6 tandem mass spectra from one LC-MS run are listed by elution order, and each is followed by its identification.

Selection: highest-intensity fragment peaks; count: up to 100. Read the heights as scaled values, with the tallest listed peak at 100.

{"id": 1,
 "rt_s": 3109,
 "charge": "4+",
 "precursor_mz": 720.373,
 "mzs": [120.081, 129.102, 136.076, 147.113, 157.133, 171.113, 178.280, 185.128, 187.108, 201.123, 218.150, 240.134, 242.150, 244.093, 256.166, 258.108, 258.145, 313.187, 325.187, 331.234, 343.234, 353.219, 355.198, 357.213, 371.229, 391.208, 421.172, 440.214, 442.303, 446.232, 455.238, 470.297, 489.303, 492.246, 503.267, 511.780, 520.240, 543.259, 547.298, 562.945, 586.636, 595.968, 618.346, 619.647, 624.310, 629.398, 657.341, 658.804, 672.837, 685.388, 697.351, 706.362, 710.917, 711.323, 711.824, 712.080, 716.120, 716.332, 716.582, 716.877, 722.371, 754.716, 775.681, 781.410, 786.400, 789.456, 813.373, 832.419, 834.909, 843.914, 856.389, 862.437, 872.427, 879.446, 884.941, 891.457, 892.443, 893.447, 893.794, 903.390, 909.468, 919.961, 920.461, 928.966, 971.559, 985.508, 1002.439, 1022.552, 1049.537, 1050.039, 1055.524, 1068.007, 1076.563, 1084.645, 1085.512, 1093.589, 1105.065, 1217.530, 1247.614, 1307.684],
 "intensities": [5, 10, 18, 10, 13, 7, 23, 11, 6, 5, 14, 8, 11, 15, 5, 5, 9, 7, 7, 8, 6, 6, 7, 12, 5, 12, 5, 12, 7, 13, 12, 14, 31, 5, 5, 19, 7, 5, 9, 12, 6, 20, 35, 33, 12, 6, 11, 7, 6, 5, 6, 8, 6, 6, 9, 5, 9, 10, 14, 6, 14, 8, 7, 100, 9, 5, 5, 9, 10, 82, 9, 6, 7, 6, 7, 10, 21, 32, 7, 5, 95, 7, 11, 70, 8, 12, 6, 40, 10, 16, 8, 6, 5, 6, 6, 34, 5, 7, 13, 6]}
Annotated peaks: {"147.113": "y1 +K", "218.150": "y2 +A", "331.234": "y3 +I", "489.303": "y5 +GT", "618.346": "y6 +E", "781.410": "y7 +Y", "391.208": "y7^2", "909.468": "y8 +Q", "455.238": "y8^2", "1022.552": "y9 +I", "511.780": "y9^2", "1093.589": "y10 +A", "547.298": "y10^2", "1307.684": "y12 +DV", "171.113": "b2 +IG", "258.145": "b3 +S", "371.229": "b4 +L", "470.297": "b5 +V", "685.388": "b7 +SQ", "1247.614": "b11", "624.310": "b11^2", "672.837": "b12^2 +P", "722.371": "b13^2 +V", "786.400": "b14^2 +Q", "843.914": "b15^2 +D", "893.447": "b16^2 +V", "928.966": "b17^2 +A", "985.508": "b18^2 +I", "1049.537": "b19^2 +Q", "129.102": "y1-H2O", "201.123": "y2-NH3", "891.457": "y8-H2O", "892.443": "y8-NH3", "446.232": "y8-H2O^2", "503.267": "y9-NH3^2", "1076.563": "y10-NH3", "240.134": "b3-H2O", "353.219": "b4-H2O", "834.909": "b15-H2O^2", "884.941": "b16-NH3^2", "919.961": "b17-H2O^2", "920.461": "b17-NH3^2", "343.234": "a4", "442.303": "a5", "716.120": "precursor-NH3^4", "157.133": "internal-AI-CO", "185.128": "internal-AI", "187.108": "internal-VS", "242.150": "internal-IQ", "244.093": "internal-QD", "313.187": "internal-AIQ", "325.187": "internal-PVQ", "355.198": "internal-KEP", "357.213": "internal-GSLV", "421.172": "internal-QYE", "440.214": "internal-PVQD", "136.076": "Imm-Y", "1050.039": "b19^2 iso1"}
Match: IGSLVSQC[+71.0371]MKEPVQDVAIQYEGTIAK, probability 0.90

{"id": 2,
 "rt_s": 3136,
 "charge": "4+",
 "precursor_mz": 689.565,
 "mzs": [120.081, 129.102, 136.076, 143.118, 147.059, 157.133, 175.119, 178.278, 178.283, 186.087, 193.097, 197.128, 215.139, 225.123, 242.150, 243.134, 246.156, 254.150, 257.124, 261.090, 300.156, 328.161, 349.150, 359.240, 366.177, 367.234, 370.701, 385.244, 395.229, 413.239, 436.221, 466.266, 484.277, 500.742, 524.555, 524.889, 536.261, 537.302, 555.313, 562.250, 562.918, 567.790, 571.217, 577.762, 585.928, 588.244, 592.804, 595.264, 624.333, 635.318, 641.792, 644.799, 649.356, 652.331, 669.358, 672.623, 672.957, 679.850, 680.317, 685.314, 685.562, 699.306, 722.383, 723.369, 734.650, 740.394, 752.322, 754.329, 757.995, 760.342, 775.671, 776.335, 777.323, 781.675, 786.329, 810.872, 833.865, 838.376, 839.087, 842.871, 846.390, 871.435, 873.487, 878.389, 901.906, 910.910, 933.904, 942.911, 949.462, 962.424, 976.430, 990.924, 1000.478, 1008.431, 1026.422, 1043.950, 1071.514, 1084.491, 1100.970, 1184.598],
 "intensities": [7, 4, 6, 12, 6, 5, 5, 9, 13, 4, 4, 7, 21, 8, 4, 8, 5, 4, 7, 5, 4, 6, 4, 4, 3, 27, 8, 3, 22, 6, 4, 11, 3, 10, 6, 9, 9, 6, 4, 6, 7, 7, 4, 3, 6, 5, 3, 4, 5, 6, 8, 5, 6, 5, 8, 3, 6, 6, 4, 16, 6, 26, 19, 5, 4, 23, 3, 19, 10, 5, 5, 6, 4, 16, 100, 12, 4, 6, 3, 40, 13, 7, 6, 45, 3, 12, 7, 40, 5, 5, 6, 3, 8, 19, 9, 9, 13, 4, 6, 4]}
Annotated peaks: {"175.119": "y1 +R", "246.156": "y2 +A", "359.240": "y3 +I", "635.318": "y5 +EM[+15.9949]", "1026.422": "y8 +DEM[+15.9949]", "577.762": "y9^2 +K", "641.792": "y10^2 +Q", "699.306": "y11^2 +D", "786.329": "y12^2 +C[+71.0371]", "524.555": "y12^3", "842.871": "y13^2 +L", "562.250": "y13^3", "878.389": "y14^2 +A", "585.928": "y14^3", "942.911": "y15^2 +E", "1008.431": "y16^2 +M", "672.623": "y16^3", "1043.950": "y17^2 +A", "1100.970": "y18^2 +N", "757.995": "y19^3 +A", "781.675": "y20^3 +A", "838.376": "y22^3 +GI", "243.134": "b2 +EL", "300.156": "b3 +G", "413.239": "b4 +I", "484.277": "b5 +A", "555.313": "b6 +A", "669.358": "b7 +N", "740.394": "b8 +A", "871.435": "b9 +M", "1000.478": "b10 +E", "1071.514": "b11 +A", "1184.598": "b12 +L", "962.424": "y8-CH4SO", "754.329": "y12-CH4SO^2", "777.323": "y12-H2O^2", "810.872": "y13-CH4SO^2", "833.865": "y13-H2O^2", "846.390": "y14-CH4SO^2", "910.910": "y15-CH4SO^2", "933.904": "y15-H2O^2", "976.430": "y16-CH4SO^2", "225.123": "b2-H2O", "395.229": "b4-H2O", "466.266": "b5-H2O", "537.302": "b6-H2O", "652.331": "b7-NH3", "722.383": "b8-H2O", "723.369": "b8-NH3", "215.139": "a2", "385.244": "a4", "685.314": "precursor-NH3^4", "186.087": "internal-AN", "242.150": "internal-GIA", "257.124": "internal-AAN", "261.090": "internal-ME", "328.161": "internal-AANA", "524.889": "y12^3 iso1", "672.957": "y16^3 iso1", "685.562": "precursor-NH3^4 iso1"}
Match: ELGIAANAMEALC[+71.0371]DQKDEM[+15.9949]EM[+15.9949]IAR, probability 0.90

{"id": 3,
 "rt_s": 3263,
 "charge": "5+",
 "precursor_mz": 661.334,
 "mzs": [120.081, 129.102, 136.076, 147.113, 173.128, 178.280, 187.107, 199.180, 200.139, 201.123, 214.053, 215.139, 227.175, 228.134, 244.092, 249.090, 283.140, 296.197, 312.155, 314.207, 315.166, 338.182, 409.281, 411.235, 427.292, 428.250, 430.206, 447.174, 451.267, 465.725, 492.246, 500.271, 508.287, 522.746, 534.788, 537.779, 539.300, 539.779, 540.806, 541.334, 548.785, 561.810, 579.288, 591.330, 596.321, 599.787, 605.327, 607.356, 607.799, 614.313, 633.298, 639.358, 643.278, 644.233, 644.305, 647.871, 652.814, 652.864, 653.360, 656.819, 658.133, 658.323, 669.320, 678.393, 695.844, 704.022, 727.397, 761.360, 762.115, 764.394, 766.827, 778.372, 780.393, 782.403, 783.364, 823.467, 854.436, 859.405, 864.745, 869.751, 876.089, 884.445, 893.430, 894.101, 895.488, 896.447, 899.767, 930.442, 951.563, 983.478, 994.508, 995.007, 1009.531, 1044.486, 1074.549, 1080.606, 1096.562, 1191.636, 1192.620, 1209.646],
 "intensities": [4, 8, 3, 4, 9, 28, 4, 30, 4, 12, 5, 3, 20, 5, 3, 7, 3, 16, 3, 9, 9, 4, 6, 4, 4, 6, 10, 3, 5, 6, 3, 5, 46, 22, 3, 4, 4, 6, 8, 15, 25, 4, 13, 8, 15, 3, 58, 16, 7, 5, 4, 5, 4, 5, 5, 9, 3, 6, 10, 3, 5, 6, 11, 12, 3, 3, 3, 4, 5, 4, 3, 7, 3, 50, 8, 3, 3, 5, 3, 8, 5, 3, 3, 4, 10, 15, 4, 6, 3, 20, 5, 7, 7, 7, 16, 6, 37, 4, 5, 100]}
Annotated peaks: {"338.182": "y2 +YR", "451.267": "y3 +L", "508.287": "y4 +G", "607.356": "y5 +V", "678.393": "y6 +A", "994.508": "y19^2", "447.174": "b4", "859.405": "b8", "430.206": "b8^2", "930.442": "b9 +A", "465.725": "b9^2", "1044.486": "b10 +N", "522.746": "b10^2", "579.288": "b11^2 +I", "607.799": "b12^2 +G", "658.323": "b13^2 +T", "136.076": "Imm-Y", "995.007": "y19^2 iso1"}
Match: DGHHVELAANIGTPDDVKGVLENGGEAVGLYR, probability 0.90

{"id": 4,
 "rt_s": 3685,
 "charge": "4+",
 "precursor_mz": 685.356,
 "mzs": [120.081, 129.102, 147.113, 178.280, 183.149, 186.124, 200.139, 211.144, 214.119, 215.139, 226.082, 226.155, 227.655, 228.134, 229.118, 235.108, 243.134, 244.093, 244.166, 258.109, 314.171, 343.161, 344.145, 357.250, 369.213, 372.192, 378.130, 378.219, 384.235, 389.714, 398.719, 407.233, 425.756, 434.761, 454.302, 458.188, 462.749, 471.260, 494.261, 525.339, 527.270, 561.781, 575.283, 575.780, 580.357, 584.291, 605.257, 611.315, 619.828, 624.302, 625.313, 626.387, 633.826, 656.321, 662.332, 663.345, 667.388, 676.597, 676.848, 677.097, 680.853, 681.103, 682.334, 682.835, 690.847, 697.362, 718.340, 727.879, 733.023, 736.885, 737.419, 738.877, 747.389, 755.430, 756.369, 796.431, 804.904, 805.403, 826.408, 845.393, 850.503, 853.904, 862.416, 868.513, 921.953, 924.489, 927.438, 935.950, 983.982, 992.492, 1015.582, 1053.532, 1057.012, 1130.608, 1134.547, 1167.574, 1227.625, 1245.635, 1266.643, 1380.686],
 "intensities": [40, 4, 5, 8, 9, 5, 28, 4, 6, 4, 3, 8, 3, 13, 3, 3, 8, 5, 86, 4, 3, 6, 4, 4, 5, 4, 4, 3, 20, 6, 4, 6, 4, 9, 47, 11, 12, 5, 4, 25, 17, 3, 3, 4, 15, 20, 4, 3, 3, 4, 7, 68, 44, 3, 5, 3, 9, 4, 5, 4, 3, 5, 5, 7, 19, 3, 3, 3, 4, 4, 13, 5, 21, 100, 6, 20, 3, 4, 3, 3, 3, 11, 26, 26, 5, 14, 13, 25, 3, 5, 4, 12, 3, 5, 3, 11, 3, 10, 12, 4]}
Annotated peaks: {"147.113": "y1 +K", "244.166": "y2 +P", "357.250": "y3 +I", "454.302": "y4 +P", "227.655": "y4^2", "525.339": "y5 +A", "626.387": "y6 +T", "755.430": "y7 +E", "378.219": "y7^2", "868.513": "y8 +L", "434.761": "y8^2", "1015.582": "y9 +F", "1130.608": "y10 +D", "1245.635": "y11 +D", "736.885": "y13^2 +NI", "228.134": "b2 +NI", "384.235": "b3 +R", "580.357": "b5 +PV", "667.388": "b6 +S", "796.431": "b7 +E", "398.719": "b7^2", "924.489": "b8 +Q", "462.749": "b8^2", "1053.532": "b9 +E", "527.270": "b9^2", "1167.574": "b10 +N", "584.291": "b10^2", "1266.643": "b11 +V", "633.826": "b11^2", "1380.686": "b12 +N", "690.847": "b12^2", "747.389": "b13^2 +I", "804.904": "b14^2 +D", "862.416": "b15^2 +D", "935.950": "b16^2 +F", "992.492": "b17^2 +L", "1057.012": "b18^2 +E", "129.102": "y1-H2O", "226.155": "y2-H2O", "737.419": "y7-H2O", "369.213": "y7-H2O^2", "850.503": "y8-H2O", "425.756": "y8-H2O^2", "1227.625": "y11-H2O", "727.879": "y13-H2O^2", "389.714": "b7-H2O^2", "575.283": "b10-H2O^2", "575.780": "b10-NH3^2", "625.313": "b11-NH3^2", "682.334": "b12-NH3^2", "738.877": "b13-NH3^2", "853.904": "b15-NH3^2", "927.438": "b16-NH3^2", "983.982": "b17-NH3^2", "1134.547": "b20-NH3^2", "200.139": "a2", "680.853": "precursor-H2O^4", "681.103": "precursor-NH3^4", "183.149": "internal-PI-CO", "186.124": "internal-NV-CO", "211.144": "internal-PI", "214.119": "internal-NV", "215.139": "internal-LE-CO", "226.082": "internal-EN-H2O", "229.118": "internal-ID", "243.134": "internal-LE", "244.093": "internal-EN", "258.109": "internal-EQ", "343.161": "internal-ENV", "344.145": "internal-IDD", "378.130": "internal-DDF", "458.188": "internal-NIDD", "120.081": "Imm-F", "682.835": "b12-NH3^2 iso1", "805.403": "b14^2 iso1"}
Match: NIRPVSEQENVNIDDFLETAPIPK, probability 0.99

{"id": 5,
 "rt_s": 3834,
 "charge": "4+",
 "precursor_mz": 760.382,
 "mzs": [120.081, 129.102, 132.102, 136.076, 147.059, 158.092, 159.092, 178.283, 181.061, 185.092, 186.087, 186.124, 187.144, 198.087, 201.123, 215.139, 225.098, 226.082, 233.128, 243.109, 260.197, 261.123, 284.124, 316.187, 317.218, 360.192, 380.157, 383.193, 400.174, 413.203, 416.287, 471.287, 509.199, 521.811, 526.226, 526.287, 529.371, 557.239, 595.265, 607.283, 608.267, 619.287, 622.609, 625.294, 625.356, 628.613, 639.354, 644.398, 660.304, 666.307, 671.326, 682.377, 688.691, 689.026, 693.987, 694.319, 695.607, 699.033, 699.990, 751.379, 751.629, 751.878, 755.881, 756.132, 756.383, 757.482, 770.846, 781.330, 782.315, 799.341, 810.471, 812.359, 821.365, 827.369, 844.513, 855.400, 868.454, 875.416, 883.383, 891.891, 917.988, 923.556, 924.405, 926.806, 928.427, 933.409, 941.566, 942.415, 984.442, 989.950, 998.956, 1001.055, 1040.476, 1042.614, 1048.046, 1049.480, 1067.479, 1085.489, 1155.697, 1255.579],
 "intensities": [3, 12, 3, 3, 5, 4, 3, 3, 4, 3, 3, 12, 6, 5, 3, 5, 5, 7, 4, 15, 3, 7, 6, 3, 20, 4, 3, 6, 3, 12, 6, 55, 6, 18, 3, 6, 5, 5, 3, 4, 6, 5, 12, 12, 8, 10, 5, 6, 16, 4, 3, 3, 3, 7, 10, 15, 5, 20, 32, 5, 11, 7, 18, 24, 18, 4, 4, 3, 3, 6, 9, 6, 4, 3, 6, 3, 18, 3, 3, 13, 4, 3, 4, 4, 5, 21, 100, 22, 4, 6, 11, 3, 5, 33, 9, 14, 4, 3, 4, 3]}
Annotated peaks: {"132.102": "y1 +I", "260.197": "y2 +K", "317.218": "y3 +G", "416.287": "y4 +V", "529.371": "y5 +L", "644.398": "y6 +D", "757.482": "y7 +L", "844.513": "y8 +S", "941.566": "y9 +P", "471.287": "y9^2", "1042.614": "y10 +T", "521.811": "y10^2", "1155.697": "y11 +L", "243.109": "b2 +QN", "526.226": "b5 +PGE", "625.294": "b6 +V", "799.341": "b7 +C[+71.0371]", "827.369": "b15^2", "891.891": "b16^2 +E", "942.415": "b17^2 +T", "998.956": "b18^2 +L", "1049.480": "b19^2 +T", "1255.579": "b23^2", "923.556": "y9-H2O", "225.098": "b2-H2O", "226.082": "b2-NH3", "380.157": "b4-NH3", "509.199": "b5-NH3", "607.283": "b6-H2O", "608.267": "b6-NH3", "781.330": "b7-H2O", "782.315": "b7-NH3", "883.383": "b16-NH3^2", "933.409": "b17-H2O^2", "989.950": "b18-H2O^2", "1040.476": "b19-H2O^2", "755.881": "precursor-H2O^4", "756.132": "precursor-NH3^4", "185.092": "internal-PS", "186.124": "internal-GK", "187.144": "internal-TL-CO", "201.123": "internal-SL", "215.139": "internal-TL", "284.124": "internal-PGE", "316.187": "internal-TLT", "383.193": "internal-PGEV", "413.203": "internal-PSLD", "526.287": "internal-PSLDL", "557.239": "internal-PGEVC[+71.0371]", "625.356": "internal-PSLDLV", "159.092": "Imm-W", "756.383": "precursor-NH3^4 iso1"}
Match: QNPGEVC[+71.0371]PAKWEEGGETLTPSLDLVGKI, probability 0.90

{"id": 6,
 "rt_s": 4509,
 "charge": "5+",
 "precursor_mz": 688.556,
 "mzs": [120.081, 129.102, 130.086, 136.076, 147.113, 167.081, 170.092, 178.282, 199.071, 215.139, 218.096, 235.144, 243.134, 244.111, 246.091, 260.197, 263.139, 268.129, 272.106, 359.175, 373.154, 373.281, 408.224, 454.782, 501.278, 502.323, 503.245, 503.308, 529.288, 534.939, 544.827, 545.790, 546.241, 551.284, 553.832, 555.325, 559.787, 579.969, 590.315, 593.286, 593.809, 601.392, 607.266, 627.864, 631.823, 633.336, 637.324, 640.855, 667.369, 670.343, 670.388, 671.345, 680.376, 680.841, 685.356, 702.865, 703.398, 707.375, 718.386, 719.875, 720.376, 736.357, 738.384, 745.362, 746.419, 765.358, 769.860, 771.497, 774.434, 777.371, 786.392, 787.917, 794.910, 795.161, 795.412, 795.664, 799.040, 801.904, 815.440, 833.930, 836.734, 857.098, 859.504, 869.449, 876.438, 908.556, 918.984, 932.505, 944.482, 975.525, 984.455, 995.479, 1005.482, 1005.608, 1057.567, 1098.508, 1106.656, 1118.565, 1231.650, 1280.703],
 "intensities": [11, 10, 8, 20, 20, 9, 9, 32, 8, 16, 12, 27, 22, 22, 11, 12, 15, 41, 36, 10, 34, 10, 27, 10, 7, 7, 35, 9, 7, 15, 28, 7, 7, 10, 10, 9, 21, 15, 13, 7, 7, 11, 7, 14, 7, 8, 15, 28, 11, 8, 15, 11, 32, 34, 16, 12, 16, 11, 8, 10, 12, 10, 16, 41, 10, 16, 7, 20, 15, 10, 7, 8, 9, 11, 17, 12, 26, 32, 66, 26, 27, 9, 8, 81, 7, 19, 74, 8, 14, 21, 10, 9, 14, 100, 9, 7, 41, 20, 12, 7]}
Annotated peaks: {"147.113": "y1 +K", "555.325": "y5", "718.386": "y6 +Y", "815.440": "y7 +P", "408.224": "y7^2", "944.482": "y8 +E", "1057.567": "y9 +L", "529.288": "y9^2", "593.809": "y10^2 +E", "637.324": "y11^2 +S", "680.841": "y12^2 +S", "745.362": "y13^2 +E", "801.904": "y14^2 +L", "534.939": "y14^3", "263.139": "b2 +YV", "670.343": "b11^2", "719.875": "b12^2 +V", "833.930": "b14^2 +ID", "869.449": "b15^2 +A", "579.969": "b15^3", "918.984": "b16^2 +V", "975.525": "b17^2 +L", "129.102": "y1-H2O", "130.086": "y1-NH3", "736.357": "y13-H2O^2", "1118.565": "b20-NH3^2", "235.144": "a2", "136.076": "Imm-Y", "720.376": "b12^2 iso1"}
Match: YVLNAEQIRHDVIDAVLESSELEPYSALHK, probability 0.98

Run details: Derived from Bacillus subtilis subsp. subtilis str. 168. Conditions of this sample: strain: 168; material: cells, soluble proteome; treatment: in-cell crosslinking with DSSO; extract: crosslinked peptides enriched by cation exchange and size exclusion chromatography. Proteins were proteolysed with trypsin. The mass spectrometer was Orbitrap Fusion Lumos.